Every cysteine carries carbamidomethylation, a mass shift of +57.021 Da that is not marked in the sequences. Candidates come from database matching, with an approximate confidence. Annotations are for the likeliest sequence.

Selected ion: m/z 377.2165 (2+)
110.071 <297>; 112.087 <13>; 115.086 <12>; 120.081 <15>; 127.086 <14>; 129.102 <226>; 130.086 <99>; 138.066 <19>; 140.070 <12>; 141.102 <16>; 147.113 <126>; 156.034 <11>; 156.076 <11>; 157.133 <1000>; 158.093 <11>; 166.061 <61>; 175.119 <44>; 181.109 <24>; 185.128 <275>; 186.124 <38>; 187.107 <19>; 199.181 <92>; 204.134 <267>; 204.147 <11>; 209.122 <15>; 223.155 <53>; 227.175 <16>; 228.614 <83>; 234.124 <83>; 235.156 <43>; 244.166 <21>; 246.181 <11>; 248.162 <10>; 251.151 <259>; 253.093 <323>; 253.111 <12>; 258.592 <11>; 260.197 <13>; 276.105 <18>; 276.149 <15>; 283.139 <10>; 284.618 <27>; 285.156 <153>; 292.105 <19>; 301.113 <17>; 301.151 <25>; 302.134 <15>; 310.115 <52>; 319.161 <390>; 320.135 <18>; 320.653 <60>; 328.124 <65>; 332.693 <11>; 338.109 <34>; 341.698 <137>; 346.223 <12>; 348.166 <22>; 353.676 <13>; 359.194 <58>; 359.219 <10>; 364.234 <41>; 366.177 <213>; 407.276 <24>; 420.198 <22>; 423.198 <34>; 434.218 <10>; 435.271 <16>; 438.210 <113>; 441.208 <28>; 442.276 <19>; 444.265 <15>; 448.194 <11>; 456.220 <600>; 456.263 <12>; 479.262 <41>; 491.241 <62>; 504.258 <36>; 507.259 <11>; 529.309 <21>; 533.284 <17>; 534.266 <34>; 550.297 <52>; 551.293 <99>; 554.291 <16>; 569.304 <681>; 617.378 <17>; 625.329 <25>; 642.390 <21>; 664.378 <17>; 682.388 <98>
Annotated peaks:
* 147.113 = y1 +K
* 204.134 = y2 +G
* 319.161 = y3 +D
* 456.220 = y4 +H
* 228.614 = y4(2+)
* 569.304 = y5 +L
* 285.156 = y5(2+)
* 682.388 = y6 +L
* 341.698 = y6(2+)
* 185.128 = b2 +AL
* 435.271 = b4 +LH
* 550.297 = b5 +D
* 129.102 = y1-H2O
* 130.086 = y1-NH3
* 186.124 = y2-H2O
* 187.107 = y2-NH3
* 301.151 = y3-H2O
* 302.134 = y3-NH3
* 438.210 = y4-H2O
* 551.293 = y5-H2O
* 276.149 = y5-H2O(2+)
* 664.378 = y6-H2O
* 332.693 = y6-H2O(2+)
* 157.133 = a2
* 407.276 = a4
* 199.181 = int. LL-CO
* 223.155 = int. LH-CO
* 227.175 = int. LL
* 251.151 = int. LH
* 253.093 = int. HD
* 310.115 = int. HDG
* 364.234 = int. LLH
* 366.177 = int. LHD
* 423.198 = int. LHDG
* 479.262 = int. LLHD
* 110.071 = immonium H
ID: ALLHDGK
Confidence in the match: near certain
Modifications: none; Formula: C33H56N10O10; Bonds covered: 6 of 6; Measured neutral mass: 752.418 Da; Residues whose order the peaks leave open: none

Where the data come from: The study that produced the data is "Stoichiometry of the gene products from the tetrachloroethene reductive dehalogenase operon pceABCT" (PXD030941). Material from Dehalobacter restrictus was analysed. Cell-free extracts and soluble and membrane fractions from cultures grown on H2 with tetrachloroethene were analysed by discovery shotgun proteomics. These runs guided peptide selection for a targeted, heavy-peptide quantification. The peptides come from proteins digested with trypsin. Instrument = Orbitrap Exploris 480; fragmentation = HCD.